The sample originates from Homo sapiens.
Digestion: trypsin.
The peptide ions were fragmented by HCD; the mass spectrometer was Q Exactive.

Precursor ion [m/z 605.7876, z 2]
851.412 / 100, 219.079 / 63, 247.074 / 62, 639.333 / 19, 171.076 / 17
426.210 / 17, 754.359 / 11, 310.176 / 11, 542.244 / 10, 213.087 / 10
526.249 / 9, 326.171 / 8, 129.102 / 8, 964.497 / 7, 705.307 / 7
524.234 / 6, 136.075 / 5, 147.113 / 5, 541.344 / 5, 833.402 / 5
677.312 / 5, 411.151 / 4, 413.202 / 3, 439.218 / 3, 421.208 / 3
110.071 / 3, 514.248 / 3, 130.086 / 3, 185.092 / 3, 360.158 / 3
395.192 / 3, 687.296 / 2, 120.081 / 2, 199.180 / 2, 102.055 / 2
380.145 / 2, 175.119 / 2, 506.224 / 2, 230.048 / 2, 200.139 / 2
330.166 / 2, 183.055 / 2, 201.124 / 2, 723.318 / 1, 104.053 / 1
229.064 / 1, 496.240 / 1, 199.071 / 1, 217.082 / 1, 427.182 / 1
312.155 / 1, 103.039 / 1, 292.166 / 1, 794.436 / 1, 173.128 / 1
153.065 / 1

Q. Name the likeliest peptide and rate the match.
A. DMIPDLSEYK
ID confidence: 99%

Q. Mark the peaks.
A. {"y7": 851.412, "a2": 219.079, "b2": 247.074, "y5": 639.333, "y7++": 426.210, "y6": 754.359, "y2": 310.176, "internal PDLSE": 542.244, "internal PD": 213.087, "y4": 526.249, "internal IPD": 326.171, "y1-H2O": 129.102, "y8": 964.497, "internal PDLSEY": 705.307, "immonium Y": 136.075, "y1": 147.113, "y7-H2O": 833.402, "internal PDLS": 413.202, "y3": 439.218, "y3-H2O": 421.208, "y1-NH3": 130.086, "internal PD-CO": 185.092, "b3": 360.158, "immonium E": 102.055, "internal SEY": 380.145, "internal LSE": 330.166, "internal LS": 201.124, "immonium M": 104.053, "b2-H2O": 229.064, "internal SE-H2O": 199.071, "internal SE": 217.082, "internal LSE-H2O": 312.155, "y2-H2O": 292.166, "internal LS-CO": 173.128}

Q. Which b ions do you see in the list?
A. b2 and b3.

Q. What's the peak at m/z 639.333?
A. The ion observed at m/z 639.333 is y5. It represents the last 5 residues (LSEYK), charge 1+.

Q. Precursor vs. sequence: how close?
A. The deviation from the calculated m/z of 605.7866 is +1.6 ppm.